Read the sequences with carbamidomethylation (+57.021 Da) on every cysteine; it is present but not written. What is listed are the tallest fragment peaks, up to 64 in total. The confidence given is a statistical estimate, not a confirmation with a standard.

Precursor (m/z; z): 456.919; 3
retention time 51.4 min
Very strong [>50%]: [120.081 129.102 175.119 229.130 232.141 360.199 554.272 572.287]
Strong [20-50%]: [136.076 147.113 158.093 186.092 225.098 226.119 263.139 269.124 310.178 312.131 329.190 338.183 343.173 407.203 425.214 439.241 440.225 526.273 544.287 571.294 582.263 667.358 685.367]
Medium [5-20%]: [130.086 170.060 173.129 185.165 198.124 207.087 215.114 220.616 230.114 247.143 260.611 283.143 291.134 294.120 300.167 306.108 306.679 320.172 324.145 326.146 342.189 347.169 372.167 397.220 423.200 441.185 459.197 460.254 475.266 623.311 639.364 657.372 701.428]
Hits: {"LSHSFLLNPQGR": "99%"}
Modified residues: none
Formula: C61H97N19O17
Intensity explained: 68%
Bond coverage: 9 of 11
Stretches of unproven order: L1-H3
Peak assignments:
232.141: y2
120.081: imm(F)
229.130: y4^2
554.272: b5-H2O
360.199: y3
572.287: b5
175.119: y1
225.098: int SH
685.367: b6
571.294: y5
343.173: y3-NH3
440.225: y4-NH3
226.119: int PQ
439.241: y4-H2O
407.203: b4-H2O
158.093: y1-NH3
425.214: b4
338.183: b3
544.287: a5
312.131: int SHS
667.358: b6-H2O
207.087: int SH-H2O
283.143: int PQG
294.120: int SHS-H2O
657.372: a6
220.616: y4-NH3^2
372.167: int HSF
320.172: b3-H2O
215.114: y2-NH3
459.197: int SHSF
397.220: a4
198.124: int PQ-CO
173.129: a2
342.189: y3-H2O

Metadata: Enzymatic digestion was performed using trypsin. Instrument used: Q Exactive. Fragmentation used: HCD.